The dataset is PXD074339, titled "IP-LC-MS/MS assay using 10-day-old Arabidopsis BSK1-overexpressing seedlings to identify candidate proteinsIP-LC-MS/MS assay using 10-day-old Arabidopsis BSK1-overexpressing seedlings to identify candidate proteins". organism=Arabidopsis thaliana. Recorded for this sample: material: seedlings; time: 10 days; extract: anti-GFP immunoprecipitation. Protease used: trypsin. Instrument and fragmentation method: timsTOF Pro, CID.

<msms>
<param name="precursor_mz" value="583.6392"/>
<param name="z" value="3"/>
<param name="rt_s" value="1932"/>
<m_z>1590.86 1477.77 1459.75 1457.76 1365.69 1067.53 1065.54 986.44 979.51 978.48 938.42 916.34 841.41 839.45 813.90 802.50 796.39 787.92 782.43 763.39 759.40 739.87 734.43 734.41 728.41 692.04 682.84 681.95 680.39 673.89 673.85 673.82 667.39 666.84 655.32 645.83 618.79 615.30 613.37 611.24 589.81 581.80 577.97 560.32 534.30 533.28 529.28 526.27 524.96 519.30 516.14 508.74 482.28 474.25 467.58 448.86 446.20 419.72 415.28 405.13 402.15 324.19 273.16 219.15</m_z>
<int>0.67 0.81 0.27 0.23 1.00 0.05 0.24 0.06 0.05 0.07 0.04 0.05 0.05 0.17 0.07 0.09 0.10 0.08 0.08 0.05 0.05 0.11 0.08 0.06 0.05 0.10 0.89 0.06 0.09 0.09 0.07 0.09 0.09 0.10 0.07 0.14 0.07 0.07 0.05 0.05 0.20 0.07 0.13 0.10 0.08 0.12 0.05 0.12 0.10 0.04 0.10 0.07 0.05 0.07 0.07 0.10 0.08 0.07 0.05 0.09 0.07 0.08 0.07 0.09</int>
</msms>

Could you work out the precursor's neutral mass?
1747.896 Da. Working: subtract the proton mass 1.00728 from the m/z, then multiply by 3.

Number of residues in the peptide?
Number of residues: 16.

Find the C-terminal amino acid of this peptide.
Lysine, symbol K.

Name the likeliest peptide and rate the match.
ASLLGELSDESSEKRK (secure, 99%)

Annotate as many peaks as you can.
mz,ion
324.19,y5²⁺
533.28,y9²⁺
577.97,parent-NH3³⁺
589.81,y10²⁺
645.83,y11-NH3²⁺
673.85,y12-H2O²⁺
682.84,y12²⁺
734.41,y6
839.45,y15²⁺
978.48,y8
1065.54,y9
1459.75,y13-H2O
1477.77,y13
1590.86,y14

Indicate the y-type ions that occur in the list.
y5, y6, y8, y9, y10, y12, y13, y14 and y15.